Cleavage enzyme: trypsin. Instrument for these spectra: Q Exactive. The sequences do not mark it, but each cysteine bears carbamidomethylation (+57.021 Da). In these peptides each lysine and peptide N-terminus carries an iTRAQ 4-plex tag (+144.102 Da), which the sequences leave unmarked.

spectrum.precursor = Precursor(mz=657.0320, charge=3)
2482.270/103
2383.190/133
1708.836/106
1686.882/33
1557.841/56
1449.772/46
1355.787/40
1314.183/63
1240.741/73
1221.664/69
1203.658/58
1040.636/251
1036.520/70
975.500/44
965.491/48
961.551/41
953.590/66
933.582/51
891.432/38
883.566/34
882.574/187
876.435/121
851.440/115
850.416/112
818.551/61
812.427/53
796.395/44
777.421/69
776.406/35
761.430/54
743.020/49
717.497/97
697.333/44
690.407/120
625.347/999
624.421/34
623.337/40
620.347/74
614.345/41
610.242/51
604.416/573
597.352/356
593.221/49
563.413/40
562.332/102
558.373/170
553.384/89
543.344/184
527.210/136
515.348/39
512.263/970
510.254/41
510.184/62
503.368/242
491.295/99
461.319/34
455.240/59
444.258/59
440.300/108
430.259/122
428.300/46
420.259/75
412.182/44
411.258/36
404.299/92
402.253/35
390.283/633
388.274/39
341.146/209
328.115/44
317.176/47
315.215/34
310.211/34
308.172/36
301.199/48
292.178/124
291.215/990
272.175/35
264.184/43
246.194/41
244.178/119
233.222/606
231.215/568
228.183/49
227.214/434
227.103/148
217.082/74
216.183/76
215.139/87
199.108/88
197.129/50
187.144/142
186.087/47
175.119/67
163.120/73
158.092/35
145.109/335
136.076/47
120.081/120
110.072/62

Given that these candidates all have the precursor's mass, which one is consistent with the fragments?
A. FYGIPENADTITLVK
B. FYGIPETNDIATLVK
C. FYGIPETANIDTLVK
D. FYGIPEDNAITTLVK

A (FYGIPENADTITLVK). Matched b and y ions per candidate: 14 for A, 9 for B, 9 for C and 10 for D.

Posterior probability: 99%
Interpreted peaks:
m/z 120.081: imm F
m/z 136.076: imm Y
m/z 145.109: cleaved tag
m/z 264.184: a1
m/z 291.215: y1
m/z 292.178: b1
m/z 341.146: internal PEN
m/z 390.283: y2
m/z 412.182: internal PENA
m/z 455.240: b2
m/z 503.368: y3
m/z 512.263: b3
m/z 527.210: internal PENAD
m/z 597.352: a4
m/z 604.416: y4
m/z 625.347: b4
m/z 717.497: y5
m/z 818.551: y6
m/z 851.440: b6
m/z 933.582: y7
m/z 965.491: b7
m/z 1036.520: b8